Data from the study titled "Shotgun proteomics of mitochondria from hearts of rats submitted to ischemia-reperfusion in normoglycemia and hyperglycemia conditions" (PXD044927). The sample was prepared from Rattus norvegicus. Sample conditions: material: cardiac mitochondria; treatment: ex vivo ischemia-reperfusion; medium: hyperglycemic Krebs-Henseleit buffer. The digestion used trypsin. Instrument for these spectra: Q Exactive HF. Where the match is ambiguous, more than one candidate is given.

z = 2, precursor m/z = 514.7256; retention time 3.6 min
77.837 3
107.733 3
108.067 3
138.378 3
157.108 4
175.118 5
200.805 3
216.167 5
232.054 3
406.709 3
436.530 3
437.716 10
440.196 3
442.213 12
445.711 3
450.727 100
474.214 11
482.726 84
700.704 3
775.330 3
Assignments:
y1-H2O	157.108
y1	175.118
p-CH4SO++	482.726
Top hit: RMM[Oxidation]M[Oxidation]QSGR [speculative, 25%]; alternatively RM[Oxidation]MM[Oxidation]QSGR [speculative, 20%]; alternatively RM[Oxidation]M[Oxidation]MQSGR [speculative, 15%]
The doubt is over which residue is modified.
Measured neutral mass: 1027.437 Da